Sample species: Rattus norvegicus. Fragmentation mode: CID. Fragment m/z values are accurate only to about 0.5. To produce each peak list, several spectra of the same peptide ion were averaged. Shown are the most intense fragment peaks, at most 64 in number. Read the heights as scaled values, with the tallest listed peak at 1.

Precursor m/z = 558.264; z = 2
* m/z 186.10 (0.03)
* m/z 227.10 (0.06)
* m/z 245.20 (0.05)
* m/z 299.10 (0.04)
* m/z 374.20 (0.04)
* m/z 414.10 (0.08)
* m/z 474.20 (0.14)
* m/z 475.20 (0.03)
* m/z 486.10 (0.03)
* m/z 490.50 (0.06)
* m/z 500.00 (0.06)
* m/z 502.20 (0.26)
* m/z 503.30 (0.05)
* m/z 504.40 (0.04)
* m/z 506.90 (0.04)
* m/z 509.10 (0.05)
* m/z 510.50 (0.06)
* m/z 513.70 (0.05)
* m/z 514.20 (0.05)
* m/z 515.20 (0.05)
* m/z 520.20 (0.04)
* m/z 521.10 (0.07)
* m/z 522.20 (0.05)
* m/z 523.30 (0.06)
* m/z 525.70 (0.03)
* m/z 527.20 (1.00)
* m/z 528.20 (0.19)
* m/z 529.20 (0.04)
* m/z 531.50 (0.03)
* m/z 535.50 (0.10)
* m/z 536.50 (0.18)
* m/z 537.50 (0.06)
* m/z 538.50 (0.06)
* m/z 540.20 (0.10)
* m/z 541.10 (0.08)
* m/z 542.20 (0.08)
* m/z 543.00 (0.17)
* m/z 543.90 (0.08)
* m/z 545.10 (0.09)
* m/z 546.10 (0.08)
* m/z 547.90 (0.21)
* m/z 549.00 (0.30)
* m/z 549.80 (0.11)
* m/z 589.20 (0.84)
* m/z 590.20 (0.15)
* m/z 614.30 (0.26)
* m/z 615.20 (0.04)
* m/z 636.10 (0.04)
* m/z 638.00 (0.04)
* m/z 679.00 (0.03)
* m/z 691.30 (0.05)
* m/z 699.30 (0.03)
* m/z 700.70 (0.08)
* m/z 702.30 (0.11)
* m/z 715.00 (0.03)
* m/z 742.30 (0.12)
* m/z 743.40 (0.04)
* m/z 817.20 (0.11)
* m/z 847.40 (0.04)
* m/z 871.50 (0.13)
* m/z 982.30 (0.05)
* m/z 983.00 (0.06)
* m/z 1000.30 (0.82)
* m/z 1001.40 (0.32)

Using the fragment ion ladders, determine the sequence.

Precursor m/z 558.264, charge 2+, neutral mass 1114.513 Da.

y ladder, starting at 19.018 for water plus a proton, read from the C-terminus:
y2 245.20: +226.18 = tentatively E + P, or L/I + L/I, order unknown
y3 374.20: +129.00 = E
y4 502.20: +128.00 = K/Q
y5 589.20: +87.00 = S
y6 702.30: +113.10 = L/I
y7 817.20: +114.90 = D
Going from the last y ion to the whole peptide (MH+): 298.32 = a gap (residues unknown)

From the N-terminus, the b series, with one proton (1.007) as its origin:
b2 186.10: +185.09 = tentatively A + N, or G + K/Q, order unknown
b3 299.10: +113.00 = L/I
b4 414.10: +115.00 = D
b5 527.20: +113.10 = L/I
b6 614.30: +87.10 = S
b7 742.30: +128.00 = K/Q
b8 871.50: +129.20 = E
b9 1000.30: +128.80 = E
Mass difference, last b ion to MH+ minus H2O: 97.21 = P

Reading, N- to C-terminus: [185.09]LDLS(K/Q)EEP (unresolved stretches are given as masses). I and L are not distinguished.

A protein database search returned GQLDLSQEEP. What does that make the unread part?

GQ weighs 185.080, for the gap of 185.09.
Its calculated mass is 1114.514 Da, and the precursor gives 1114.513.

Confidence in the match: near certain, 99%
Fragment assignments:
mz,ion
186.10,b2
227.10,y2-H2O
245.20,y2
299.10,b3
374.20,y3
414.10,b4
502.20,y4
503.30,y4 13C
527.20,b5
528.20,b5 13C
549.00,prec-H2O²⁺
589.20,y5
590.20,y5 13C
614.30,b6
615.20,b6 13C
702.30,y6
742.30,b7
743.40,b7 13C
817.20,y7
871.50,b8
982.30,b9-H2O
1000.30,b9
1001.40,b9 13C